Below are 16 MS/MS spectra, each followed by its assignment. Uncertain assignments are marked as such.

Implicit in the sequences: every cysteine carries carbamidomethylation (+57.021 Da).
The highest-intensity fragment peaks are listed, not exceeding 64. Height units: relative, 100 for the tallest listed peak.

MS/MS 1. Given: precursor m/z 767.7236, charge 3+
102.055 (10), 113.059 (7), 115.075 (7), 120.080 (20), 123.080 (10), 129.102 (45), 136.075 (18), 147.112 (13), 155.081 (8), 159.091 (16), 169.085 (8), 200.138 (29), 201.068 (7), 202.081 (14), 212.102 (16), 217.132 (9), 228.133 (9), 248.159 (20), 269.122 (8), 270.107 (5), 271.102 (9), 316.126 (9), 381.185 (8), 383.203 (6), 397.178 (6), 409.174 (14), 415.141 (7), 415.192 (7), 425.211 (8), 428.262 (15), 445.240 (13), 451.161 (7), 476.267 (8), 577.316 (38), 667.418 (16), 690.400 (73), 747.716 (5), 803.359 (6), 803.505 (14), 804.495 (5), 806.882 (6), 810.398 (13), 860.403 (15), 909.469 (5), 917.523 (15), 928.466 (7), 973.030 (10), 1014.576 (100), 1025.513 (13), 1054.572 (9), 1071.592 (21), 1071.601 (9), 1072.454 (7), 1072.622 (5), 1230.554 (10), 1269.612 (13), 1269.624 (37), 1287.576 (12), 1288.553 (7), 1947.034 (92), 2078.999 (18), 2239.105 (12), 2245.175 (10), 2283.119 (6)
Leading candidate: not identified

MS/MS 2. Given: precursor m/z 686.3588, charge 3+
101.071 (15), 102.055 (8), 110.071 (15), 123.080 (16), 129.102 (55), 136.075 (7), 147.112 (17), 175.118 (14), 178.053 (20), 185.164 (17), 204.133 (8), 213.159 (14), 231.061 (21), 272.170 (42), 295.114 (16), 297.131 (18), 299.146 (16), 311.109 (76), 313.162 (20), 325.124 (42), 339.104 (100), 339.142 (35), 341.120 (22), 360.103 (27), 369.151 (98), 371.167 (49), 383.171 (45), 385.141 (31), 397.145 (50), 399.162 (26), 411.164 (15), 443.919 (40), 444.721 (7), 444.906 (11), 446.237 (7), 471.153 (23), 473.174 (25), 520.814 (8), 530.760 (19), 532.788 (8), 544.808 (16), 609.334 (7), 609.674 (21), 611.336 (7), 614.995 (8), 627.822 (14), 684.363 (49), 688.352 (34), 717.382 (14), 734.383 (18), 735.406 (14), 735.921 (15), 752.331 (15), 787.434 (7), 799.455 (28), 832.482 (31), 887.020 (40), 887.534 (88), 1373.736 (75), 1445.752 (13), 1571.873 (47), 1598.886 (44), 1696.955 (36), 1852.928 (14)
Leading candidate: DDEVQVVRGHYKGQQIGK selected as M+1
Chance of being right: 0.70
Peaks accounted for: 129.102: y1-H2O; 1696.955: y15; 799.455: y14++; 360.103: b3; 609.674: y16+++ M+1; 231.061: b2; 147.112: y1; 110.071: immonium H; 101.071: immonium Q; 1852.928: b16; 102.055: immonium E; 204.133: y2; 136.075: immonium Y; 609.334: y16+++

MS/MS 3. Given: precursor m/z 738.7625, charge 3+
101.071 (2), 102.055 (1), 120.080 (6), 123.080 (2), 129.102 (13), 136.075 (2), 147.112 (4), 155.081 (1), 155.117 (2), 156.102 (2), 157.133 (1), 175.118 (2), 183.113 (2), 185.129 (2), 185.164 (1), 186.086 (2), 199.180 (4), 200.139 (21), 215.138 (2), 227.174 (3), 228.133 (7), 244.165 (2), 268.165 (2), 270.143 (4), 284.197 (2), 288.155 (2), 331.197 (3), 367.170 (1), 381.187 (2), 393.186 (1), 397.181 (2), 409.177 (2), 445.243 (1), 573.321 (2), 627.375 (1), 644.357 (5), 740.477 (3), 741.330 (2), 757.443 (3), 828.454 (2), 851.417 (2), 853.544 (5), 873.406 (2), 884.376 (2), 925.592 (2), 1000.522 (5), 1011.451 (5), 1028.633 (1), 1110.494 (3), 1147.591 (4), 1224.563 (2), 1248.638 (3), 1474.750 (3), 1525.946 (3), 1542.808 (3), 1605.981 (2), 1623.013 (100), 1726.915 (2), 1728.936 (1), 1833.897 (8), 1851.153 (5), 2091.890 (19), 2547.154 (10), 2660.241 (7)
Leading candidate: ILKAGGK[Lactyl]ILTFDQLALESPK
Chance of being right: 0.45
Other contenders: ILK[Lactyl]AGGKILTFDQLALESPK 0.30
The doubt is over which residue is modified.
Peaks accounted for, taking the likeliest candidate: 129.102: y1-H2O; 120.080: immonium F; 853.544: b8; 1000.522: y9; 644.357: y6; 1147.591: y10; 199.180: a2; 147.112: y1; 757.443: y7; 227.174: b2; 331.197: y3; 1248.638: y11; 573.321: y5; 101.071: immonium Q; 244.165: y2; 102.055: immonium E

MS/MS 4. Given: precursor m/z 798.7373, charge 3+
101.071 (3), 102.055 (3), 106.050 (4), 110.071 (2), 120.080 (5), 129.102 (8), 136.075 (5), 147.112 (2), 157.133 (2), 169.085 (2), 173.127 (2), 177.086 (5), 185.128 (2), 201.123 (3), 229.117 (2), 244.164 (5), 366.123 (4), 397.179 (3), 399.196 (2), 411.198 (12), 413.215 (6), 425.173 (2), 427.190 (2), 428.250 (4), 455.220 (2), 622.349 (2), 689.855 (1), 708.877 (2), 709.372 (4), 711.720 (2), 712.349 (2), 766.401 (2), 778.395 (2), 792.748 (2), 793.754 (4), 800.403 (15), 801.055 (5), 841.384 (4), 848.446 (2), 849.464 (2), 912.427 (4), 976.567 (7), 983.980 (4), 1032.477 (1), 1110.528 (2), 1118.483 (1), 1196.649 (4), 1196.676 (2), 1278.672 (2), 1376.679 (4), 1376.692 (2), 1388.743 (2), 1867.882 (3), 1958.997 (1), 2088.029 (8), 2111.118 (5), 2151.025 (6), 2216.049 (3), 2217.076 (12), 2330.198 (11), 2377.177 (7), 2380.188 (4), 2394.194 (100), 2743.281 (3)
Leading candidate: IADMGHLKYYLAPKIEDEEAS selected as M+1
Chance of being right: 0.40
Peaks accounted for: 2217.076: b19; 2088.029: b18; 136.075: immonium Y; 177.086: y2; 106.050: y1; 102.055: immonium E; 1376.692: b12; 185.128: b2; 157.133: a2; 110.071: immonium H; 848.446: b8-H2O; 1958.997: b17

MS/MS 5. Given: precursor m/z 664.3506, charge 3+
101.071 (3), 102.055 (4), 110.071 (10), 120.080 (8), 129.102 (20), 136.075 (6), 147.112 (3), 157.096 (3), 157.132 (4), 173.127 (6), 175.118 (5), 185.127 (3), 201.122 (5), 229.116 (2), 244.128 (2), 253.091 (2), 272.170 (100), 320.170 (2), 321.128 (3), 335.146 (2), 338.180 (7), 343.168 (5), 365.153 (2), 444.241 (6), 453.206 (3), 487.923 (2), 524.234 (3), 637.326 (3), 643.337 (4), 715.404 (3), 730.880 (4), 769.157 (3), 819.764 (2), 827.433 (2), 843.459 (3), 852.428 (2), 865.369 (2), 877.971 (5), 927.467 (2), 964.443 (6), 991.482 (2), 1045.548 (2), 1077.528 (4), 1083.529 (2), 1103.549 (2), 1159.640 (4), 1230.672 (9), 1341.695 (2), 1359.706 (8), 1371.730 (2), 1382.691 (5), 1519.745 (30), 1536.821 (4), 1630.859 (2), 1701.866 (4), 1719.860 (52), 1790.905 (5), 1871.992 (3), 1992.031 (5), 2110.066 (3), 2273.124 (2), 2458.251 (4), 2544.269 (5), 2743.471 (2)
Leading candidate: unknown

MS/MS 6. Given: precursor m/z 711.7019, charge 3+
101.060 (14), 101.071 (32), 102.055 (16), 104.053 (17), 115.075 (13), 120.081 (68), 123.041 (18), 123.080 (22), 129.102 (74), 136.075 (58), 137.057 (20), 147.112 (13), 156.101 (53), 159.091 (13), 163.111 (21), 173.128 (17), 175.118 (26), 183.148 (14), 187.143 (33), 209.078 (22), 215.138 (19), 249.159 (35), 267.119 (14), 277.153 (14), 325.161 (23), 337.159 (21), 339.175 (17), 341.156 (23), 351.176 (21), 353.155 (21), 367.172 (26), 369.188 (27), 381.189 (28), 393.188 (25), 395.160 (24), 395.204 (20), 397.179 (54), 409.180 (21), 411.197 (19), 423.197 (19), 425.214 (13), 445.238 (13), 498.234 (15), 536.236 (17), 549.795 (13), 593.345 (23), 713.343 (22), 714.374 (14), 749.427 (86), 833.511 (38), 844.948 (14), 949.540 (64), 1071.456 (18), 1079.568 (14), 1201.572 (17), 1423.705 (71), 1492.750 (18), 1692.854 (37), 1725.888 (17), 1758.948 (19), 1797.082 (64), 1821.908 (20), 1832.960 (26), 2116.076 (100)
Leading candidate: TICSHVQNMIK[Lactyl]GVTLGFR
Chance of being right: 0.40
Peaks accounted for: 749.427: y7; 120.081: immonium F; 949.540: y8; 187.143: a2; 101.071: immonium Q; 175.118: y1; 593.345: y5; 215.138: b2; 1071.456: b9; 536.236: b9++; 104.053: immonium M

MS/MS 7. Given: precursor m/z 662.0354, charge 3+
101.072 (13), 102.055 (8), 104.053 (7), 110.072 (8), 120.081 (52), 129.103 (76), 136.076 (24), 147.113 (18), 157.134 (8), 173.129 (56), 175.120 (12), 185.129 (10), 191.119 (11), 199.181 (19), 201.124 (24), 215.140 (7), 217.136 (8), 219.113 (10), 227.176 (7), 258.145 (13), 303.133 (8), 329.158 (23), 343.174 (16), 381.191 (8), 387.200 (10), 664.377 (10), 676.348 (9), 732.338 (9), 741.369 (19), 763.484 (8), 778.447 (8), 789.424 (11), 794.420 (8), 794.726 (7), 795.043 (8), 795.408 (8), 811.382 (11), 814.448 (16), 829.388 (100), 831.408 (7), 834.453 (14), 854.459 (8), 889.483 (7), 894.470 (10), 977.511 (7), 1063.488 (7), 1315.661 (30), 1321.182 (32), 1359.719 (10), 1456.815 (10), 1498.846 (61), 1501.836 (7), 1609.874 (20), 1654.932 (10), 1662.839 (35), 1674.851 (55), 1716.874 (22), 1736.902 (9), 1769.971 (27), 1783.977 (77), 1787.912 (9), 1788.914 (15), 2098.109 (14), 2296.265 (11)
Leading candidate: unassigned

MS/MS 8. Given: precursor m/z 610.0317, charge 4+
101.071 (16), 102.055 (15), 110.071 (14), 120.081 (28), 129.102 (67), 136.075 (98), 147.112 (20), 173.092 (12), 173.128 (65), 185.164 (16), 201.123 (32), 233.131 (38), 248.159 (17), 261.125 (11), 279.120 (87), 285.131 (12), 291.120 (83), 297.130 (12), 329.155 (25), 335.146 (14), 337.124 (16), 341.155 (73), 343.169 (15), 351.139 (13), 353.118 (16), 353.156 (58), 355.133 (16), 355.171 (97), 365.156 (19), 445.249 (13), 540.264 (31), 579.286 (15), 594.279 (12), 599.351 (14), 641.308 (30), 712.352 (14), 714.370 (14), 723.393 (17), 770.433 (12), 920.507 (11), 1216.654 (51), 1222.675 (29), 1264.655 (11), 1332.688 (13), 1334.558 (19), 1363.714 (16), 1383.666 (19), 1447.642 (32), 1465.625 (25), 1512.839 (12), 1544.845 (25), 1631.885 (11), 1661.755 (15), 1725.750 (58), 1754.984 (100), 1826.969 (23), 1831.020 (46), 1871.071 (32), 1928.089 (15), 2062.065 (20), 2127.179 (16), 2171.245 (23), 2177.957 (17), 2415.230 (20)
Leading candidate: M[Oxidation]LPDK[Crotonyl]DCRYALYDATYETK
Chance of being right: 0.40
Peaks accounted for: 136.075: immonium Y; 129.102: y1-H2O; 1725.750: b13; 233.131: a2; 540.264: y4; 641.308: y5; 147.112: y1; 1383.666: b11-CH4SO; 248.159: y2; 102.055: immonium E; 1661.755: b13-CH4SO; 712.352: y6; 261.125: b2

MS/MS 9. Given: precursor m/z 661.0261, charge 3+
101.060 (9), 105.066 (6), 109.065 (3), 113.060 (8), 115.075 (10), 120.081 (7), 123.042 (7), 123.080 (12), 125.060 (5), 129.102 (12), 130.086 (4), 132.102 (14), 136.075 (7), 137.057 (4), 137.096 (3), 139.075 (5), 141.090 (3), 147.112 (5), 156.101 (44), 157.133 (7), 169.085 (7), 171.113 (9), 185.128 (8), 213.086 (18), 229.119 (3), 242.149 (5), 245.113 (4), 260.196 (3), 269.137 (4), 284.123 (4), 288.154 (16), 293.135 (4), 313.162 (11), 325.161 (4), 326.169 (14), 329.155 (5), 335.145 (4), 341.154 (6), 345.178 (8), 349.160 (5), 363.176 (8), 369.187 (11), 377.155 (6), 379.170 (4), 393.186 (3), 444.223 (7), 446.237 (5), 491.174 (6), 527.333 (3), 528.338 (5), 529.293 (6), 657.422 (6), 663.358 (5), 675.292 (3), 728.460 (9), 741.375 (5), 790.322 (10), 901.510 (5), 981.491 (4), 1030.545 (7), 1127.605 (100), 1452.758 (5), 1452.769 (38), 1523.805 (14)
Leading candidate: SK[Lactyl]GLAPDLPEDLYHLIK
Chance of being right: 0.75
Peaks accounted for: 1127.605: y9; 1452.769: y12; 288.154: b2; 326.169: internal-PDL; 1523.805: y13; 129.102: y1-H2O; 345.178: b3; 1030.545: y8; 136.075: immonium Y; 529.293: b5; 147.112: y1; 242.149: internal-GLA; 741.375: b7; 901.510: y7; 130.086: y1-NH3; 284.123: internal-APD; 260.196: y2

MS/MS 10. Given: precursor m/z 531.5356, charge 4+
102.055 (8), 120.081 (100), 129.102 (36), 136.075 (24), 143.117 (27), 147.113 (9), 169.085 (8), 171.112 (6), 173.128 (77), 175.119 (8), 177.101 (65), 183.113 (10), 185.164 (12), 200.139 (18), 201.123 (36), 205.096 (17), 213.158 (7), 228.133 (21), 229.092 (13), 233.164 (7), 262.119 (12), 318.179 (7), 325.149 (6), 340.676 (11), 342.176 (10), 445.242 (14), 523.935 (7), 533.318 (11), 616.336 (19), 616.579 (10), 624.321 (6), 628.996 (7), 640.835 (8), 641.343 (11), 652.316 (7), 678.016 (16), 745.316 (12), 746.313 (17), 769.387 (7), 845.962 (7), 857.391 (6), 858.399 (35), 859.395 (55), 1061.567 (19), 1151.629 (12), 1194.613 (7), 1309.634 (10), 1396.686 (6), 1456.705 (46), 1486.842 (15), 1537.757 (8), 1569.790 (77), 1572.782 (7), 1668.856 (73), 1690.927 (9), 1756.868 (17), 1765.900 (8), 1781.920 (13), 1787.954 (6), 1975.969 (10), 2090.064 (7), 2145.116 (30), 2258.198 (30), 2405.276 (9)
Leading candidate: LNNLVLFDKATYDK[Crotonyl]LCK
Chance of being right: 0.80
Other contenders: LNNLVLFDK[Crotonyl]ATYDKLCK 0.05
The doubt is over which residue is modified.
Species: Homo sapiens
Peaks accounted for, taking the likeliest candidate: 120.081: immonium F; 1569.790: y12; 1668.856: y13; 1456.705: y11; 129.102: y1-H2O; 136.075: immonium Y; 228.133: b2; 200.139: a2; 342.176: b3; 1309.634: y10; 147.113: y1; 523.935: y12+++; 1194.613: y9; 325.149: b3-NH3

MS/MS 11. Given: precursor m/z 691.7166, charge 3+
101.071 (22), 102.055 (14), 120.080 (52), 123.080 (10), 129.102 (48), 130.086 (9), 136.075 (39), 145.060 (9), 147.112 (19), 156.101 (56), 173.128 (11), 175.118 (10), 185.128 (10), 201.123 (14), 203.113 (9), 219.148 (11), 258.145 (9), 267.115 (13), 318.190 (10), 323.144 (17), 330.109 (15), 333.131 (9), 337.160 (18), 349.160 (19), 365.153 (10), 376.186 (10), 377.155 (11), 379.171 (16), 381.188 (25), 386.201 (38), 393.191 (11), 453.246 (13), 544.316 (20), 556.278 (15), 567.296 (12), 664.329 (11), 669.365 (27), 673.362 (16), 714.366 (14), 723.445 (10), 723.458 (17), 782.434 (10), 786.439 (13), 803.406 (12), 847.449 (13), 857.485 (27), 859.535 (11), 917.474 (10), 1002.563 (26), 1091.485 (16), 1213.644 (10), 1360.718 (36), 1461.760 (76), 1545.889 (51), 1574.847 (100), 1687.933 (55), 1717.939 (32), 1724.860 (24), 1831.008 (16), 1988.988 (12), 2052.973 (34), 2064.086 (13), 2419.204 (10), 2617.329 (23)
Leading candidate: AGGK[Lactyl]ILTFDQLALESPKGR
Chance of being right: 0.75
Peaks accounted for: 1574.847: y14; 1461.760: y13; 1687.933: y15; 120.080: immonium F; 386.201: b4; 1360.718: y12; 857.485: y8; 101.071: a2; 544.316: y5; 673.362: y6; 102.055: immonium E; 786.439: y7; 175.118: y1; 1213.644: y11

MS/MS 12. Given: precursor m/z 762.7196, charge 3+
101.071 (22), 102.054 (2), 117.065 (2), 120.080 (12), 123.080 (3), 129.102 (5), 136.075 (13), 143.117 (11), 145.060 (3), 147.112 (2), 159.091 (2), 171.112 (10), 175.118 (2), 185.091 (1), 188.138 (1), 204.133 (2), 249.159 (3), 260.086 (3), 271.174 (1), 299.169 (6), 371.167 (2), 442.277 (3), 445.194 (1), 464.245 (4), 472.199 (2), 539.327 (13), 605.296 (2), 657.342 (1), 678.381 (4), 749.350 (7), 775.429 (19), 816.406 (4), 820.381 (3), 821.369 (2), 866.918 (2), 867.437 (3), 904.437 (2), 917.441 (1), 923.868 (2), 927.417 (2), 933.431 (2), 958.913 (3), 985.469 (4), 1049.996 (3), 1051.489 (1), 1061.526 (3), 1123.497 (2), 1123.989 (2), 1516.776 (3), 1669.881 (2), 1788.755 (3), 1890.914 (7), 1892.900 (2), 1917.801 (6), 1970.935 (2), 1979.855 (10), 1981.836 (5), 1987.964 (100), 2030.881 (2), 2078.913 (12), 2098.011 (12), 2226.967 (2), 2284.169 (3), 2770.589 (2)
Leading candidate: not identified

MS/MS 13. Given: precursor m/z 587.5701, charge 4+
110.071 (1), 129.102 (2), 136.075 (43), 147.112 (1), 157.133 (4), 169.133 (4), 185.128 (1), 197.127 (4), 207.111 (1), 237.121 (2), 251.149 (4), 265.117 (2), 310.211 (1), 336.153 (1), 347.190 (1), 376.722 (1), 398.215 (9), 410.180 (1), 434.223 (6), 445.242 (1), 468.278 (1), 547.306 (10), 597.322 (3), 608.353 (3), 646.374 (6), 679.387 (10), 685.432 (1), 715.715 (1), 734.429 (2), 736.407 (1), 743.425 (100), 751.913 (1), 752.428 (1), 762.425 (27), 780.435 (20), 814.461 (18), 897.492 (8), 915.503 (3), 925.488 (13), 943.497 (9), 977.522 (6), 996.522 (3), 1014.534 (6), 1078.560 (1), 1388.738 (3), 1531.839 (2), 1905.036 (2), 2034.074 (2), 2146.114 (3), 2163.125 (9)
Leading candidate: no confident match

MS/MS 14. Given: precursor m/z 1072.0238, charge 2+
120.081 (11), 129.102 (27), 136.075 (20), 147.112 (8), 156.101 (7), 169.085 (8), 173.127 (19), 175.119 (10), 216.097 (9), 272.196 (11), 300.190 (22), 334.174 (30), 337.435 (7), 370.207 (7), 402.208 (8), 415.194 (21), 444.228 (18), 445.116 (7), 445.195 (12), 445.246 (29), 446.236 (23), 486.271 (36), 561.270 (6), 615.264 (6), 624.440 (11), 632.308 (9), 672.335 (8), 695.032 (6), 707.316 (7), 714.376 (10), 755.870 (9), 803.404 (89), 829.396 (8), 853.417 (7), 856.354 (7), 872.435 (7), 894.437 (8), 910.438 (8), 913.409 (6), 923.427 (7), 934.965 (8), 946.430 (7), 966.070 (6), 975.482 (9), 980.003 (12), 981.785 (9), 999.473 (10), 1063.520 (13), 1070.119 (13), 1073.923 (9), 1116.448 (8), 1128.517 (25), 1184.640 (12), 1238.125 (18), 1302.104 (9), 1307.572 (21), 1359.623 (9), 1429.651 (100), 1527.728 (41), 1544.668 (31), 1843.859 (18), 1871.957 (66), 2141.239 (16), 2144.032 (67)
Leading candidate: K[Lactyl]VWLDPNETNEIANANSR
Chance of being right: 0.40
Peaks accounted for: 1429.651: y13; 486.271: b3; 1544.668: y14; 300.190: b2; 415.194: internal-WLD; 173.127: a1; 1843.859: y16; 1063.520: prec-NH3++; 272.196: a2; 175.119: y1; 714.376: b5; 632.308: y6; 829.396: y15++; 370.207: internal-IANA; 913.409: y16-H2O++; 561.270: y5

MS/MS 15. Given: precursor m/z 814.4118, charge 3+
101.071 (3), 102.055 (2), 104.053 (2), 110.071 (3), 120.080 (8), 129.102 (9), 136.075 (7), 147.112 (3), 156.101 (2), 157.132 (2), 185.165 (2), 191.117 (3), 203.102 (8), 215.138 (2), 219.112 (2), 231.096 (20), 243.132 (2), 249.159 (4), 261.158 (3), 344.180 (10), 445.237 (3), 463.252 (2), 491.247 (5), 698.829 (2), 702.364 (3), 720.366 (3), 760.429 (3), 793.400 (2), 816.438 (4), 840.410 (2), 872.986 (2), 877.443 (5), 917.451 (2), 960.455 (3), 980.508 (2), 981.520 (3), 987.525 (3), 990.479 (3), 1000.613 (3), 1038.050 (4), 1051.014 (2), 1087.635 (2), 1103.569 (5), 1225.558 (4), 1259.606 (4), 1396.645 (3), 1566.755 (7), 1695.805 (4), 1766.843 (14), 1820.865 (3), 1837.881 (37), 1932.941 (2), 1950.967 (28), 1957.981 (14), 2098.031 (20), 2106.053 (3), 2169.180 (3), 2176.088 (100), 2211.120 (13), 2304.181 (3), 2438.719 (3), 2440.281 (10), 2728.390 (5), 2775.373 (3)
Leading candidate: TELFIAAEGIHTGQFVYCGK[Lactyl]K
Chance of being right: 0.65
Peaks accounted for: 1837.881: y16; 1950.967: y17; 2098.031: y18; 231.096: b2; 1766.843: y15; 2211.120: y19; 344.180: b3; 129.102: y1-H2O; 120.080: immonium F; 203.102: a2; 136.075: immonium Y; 1566.755: y13; 491.247: b4; 1695.805: y14; 1259.606: y10; 147.112: y1; 261.158: internal-LF; 101.071: immonium Q; 1820.865: y16-NH3; 110.071: immonium H; 1932.941: y17-H2O; 243.132: internal-EL; 215.138: internal-EL-CO; 102.055: immonium E; 698.829: y11++; 463.252: a4

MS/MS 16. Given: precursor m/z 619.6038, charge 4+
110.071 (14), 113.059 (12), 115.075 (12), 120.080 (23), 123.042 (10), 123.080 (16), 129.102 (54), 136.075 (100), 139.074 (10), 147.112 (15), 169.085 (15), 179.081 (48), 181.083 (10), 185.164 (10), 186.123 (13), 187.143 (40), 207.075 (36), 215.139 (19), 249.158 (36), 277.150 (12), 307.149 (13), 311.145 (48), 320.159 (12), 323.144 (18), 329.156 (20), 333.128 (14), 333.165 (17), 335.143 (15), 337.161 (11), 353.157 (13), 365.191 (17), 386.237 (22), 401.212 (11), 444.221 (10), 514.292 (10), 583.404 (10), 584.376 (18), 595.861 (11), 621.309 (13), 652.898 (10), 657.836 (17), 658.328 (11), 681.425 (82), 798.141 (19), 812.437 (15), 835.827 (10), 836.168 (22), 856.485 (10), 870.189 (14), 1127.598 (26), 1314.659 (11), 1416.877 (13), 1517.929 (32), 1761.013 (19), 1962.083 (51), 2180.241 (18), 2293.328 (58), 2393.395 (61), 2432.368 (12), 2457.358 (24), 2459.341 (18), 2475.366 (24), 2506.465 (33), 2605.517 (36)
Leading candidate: unassigned

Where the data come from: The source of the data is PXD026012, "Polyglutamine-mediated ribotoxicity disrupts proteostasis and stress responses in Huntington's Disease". Organisms in this study: Homo sapiens and Mus musculus. The study asks how polyglutamine-expanded huntingtin disrupts translation, leading to ribosome pausing, collisions and eIF5A depletion in Huntington's disease models. Proteomics was done on isolated polysomes, including RNase-digested polysomes, and on detergent-resistant aggregate fractions from HD mouse brain and cultured cells. Polysome or detergent-resistant aggregate proteins precipitated with methanol-chloroform, reduced, alkylated and trypsin digested in urea. Peptides were separated by nanoLC on a C18 EASY-Spray column and analysed by data-dependent MS/MS on a Q Exactive Plus or Orbitrap Elite. The protease used was trypsin. Fragment peaks have been charge-reduced to 1+ wherever their charge could be determined.